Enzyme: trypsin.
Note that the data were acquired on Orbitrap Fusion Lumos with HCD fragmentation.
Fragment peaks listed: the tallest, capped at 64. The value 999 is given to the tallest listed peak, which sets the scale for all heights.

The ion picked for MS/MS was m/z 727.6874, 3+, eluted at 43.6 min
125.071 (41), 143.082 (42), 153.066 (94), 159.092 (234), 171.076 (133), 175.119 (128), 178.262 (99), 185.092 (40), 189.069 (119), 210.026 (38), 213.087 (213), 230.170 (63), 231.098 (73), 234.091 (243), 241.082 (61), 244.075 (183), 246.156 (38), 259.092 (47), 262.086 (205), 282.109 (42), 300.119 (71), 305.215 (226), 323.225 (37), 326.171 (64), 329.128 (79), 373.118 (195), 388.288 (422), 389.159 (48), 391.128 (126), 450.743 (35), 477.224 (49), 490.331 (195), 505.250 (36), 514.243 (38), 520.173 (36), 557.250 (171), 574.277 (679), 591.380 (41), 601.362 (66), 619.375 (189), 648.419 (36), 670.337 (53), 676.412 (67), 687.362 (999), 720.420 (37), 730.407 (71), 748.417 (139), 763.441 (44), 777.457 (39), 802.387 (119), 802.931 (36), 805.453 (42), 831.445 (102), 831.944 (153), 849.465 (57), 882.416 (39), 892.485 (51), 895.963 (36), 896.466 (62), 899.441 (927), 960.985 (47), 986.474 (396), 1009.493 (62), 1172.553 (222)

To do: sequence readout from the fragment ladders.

With a charge of 3+, the precursor at m/z 727.6874 amounts to 2180.040 Da as a neutral molecule.

y series, C-terminal end first, starting from the mass of water plus a proton (19.018):
y1 175.119: +156.101 = R
y2 246.156: +71.037 = A
y4 477.224: +231.068 = a mass that would fit A + C(+57.02)
y5 574.277: +97.053 = P
y6 687.362: +113.085 = L/I
y7 802.387: +115.025 = D
y8 899.441: +97.054 = P
y9 986.474: +87.033 = S
y10 1172.553: +186.079 = W
Intact peptide (MH+) less the final y ion: 1008.49 = an unresolved gap

Reading the b ions from the N-terminus, with a proton (1.007) as the start:
b2 262.086: +261.079 = a mass that would fit C(+57.02) + T, or M(+15.99) + N
b3 391.128: +129.042 = E
b4 520.173: +129.045 = E
b6 1009.493: +489.320 = a mass that would fit G + K(+304.21)

Together the steps give {261.079}EE{489.320}WSPDLP{231.068}AR, with each open stretch written as its mass. Any L could be I.

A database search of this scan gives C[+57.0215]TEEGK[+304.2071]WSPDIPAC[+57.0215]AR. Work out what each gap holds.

The gap of 261.079 is C[+57.0215]T, calculated 261.078.
The gap of 489.320 is GK[+304.2071], calculated 489.324.
The gap of 231.068 is AC[+57.0215], calculated 231.068.
Calculated mass 2180.032 Da; observed 2180.040 Da.

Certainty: 99%
Explained peaks: [(159.092, "immonium W"), (175.119, "y1"), (185.092, "int(SP)"), (213.087, "int(PD)"), (231.098, "int(TE)"), (234.091, "a2"), (241.082, "int(EE-18)"), (244.075, "b2-18"), (246.156, "y2"), (259.092, "int(EE)"), (262.086, "b2"), (282.109, "int(SPD-18)"), (300.119, "int(SPD)"), (305.215, "tag ion"), (326.171, "int(PDI)"), (329.128, "int(PAC[+57.0215])"), (373.118, "b3-18"), (389.159, "y3-17"), (391.128, "b3"), (477.224, "y4"), (490.331, "int(GK[+304.2071])"), (505.250, "b6^2"), (520.173, "b4"), (557.250, "y5-17"), (574.277, "y5"), (601.362, "int(EGK[+304.2071]-18)"), (619.375, "int(EGK[+304.2071])"), (670.337, "y6-17"), (676.412, "int(GK[+304.2071]W)"), (687.362, "y6"), (748.417, "int(EEGK[+304.2071])"), (763.441, "int(GK[+304.2071]WS)"), (802.387, "y7"), (802.931, "y11^2"), (805.453, "int(EGK[+304.2071]W)"), (831.445, "y12^2"), (831.944, "y12^2 iso1"), (882.416, "y8-17"), (895.963, "y13^2"), (896.466, "y13^2 iso1"), (899.441, "y8"), (986.474, "y9"), (1009.493, "b6"), (1172.553, "y10")]